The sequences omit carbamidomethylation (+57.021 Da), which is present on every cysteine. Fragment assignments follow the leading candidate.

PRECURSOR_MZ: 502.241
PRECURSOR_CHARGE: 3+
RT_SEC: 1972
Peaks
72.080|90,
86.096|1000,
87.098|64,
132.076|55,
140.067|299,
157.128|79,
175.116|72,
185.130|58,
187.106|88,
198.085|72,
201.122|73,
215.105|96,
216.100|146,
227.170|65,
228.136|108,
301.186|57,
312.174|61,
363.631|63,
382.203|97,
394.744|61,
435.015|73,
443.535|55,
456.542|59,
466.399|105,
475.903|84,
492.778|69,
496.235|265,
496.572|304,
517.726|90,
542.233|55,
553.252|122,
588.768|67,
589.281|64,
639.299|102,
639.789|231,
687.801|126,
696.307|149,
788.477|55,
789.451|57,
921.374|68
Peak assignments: immonium L/I 86.096, immonium L/I M+1 87.098, y1 175.116, int. AI 185.130, int. NT 216.100, b2 228.136, a3 301.186, y2 312.174, b4-H2O 382.203, parent-H2O^3+ 496.235, parent-NH3^3+ 496.572, y8^2+ 517.726, y4 542.233, y9^2+ 553.252, y10^2+ 588.768, y11^2+ 639.299, y12-NH3^2+ 687.801, y12^2+ 696.307, y7 921.374
Proposed sequence: LNTAAIDTYDDHR
How sure: firm
Calculated mass: 1503.6954 Da
Matched intensity: 61%
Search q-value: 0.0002
Source protein: 3-phosphoshikimate 1-carboxyvinyltransferase (L484_025581, W9RXC5)
Protein positions: 473-485
Neutral mass: 1503.701 Da

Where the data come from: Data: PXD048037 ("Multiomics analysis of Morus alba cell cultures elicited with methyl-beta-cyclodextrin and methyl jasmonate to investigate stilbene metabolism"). The material is from Morus alba. Sample details: material: suspension culture cells; extract: total protein, phenol extraction, tryptic digest. Cleavage enzyme: trypsin. Note that the data were acquired on 6550 iFunnel Q-TOF LC/MS with CID fragmentation.